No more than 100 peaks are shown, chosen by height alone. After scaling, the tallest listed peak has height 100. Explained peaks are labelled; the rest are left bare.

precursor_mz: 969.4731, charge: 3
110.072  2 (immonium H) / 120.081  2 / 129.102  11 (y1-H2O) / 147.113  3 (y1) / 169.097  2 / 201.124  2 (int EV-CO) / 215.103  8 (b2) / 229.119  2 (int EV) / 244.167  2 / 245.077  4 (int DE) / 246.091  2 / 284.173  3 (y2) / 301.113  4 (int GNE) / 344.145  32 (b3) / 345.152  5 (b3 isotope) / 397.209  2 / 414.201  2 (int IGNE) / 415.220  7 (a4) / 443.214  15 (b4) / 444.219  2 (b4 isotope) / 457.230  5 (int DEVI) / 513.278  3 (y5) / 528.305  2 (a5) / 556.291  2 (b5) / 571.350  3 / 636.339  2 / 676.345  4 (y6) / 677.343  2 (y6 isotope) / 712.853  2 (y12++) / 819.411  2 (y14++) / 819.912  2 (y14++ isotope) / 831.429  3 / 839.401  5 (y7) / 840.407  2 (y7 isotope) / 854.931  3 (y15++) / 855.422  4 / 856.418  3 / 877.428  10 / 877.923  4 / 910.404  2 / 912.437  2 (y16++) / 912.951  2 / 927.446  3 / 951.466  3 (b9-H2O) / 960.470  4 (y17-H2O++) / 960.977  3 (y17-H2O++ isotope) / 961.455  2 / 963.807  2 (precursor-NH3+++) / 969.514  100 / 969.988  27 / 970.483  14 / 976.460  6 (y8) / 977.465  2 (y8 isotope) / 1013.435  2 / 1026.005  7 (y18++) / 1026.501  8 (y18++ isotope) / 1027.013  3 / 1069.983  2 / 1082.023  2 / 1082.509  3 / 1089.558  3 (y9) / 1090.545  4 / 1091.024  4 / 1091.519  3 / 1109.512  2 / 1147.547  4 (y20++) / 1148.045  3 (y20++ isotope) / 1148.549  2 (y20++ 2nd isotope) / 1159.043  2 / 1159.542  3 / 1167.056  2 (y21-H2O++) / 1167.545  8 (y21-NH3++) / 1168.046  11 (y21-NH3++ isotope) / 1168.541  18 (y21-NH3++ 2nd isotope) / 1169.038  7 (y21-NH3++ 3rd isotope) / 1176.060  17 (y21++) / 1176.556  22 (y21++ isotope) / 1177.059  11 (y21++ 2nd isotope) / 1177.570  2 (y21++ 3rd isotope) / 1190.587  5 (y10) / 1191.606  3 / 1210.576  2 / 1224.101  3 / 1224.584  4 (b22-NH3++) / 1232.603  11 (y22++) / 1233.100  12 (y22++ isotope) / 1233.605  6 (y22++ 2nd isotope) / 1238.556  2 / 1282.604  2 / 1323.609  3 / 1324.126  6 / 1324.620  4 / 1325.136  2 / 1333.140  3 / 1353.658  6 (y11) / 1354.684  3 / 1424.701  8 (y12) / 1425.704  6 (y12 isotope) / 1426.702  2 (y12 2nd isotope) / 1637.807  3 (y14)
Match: VDEVIGNEINDANVAYTLHYYAASHK, 0.99
Mods: none; Monoisotopic mass: 2905.3883 Da; Precursor error: +3.2 ppm; Share of listed intensity explained: 58%; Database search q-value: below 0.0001; Protein: Cellulase (Celly_0269, F0RH66); Position in protein: 233-258; Organism: Cellulophaga lytica; Precursor neutral mass: 2905.397 Da; Stretches of unproven order: V1-D2, N7-E8, I9-N10, N13-V14, A22-S24

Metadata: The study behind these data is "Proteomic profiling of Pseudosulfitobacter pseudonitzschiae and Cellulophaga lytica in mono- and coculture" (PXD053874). Organisms in this study: Cellulophaga lytica and Pseudosulfitobacter pseudonitzschiae. Cells harvested from RMAR agar plates, lysed in SDS/DTT buffer by sonication, digested using protein aggregation capture on microparticles; nano-LC (nLC1000) Orbitrap Exploris 480 data-dependent MS/MS, label-free quantification with MaxQuant. Sample conditions: material: cells from agar colonies; medium: RMAR agar (1.2% agar). Enzymatic digestion was performed using trypsin. Instrument: Orbitrap Exploris 480 (fragmentation by HCD).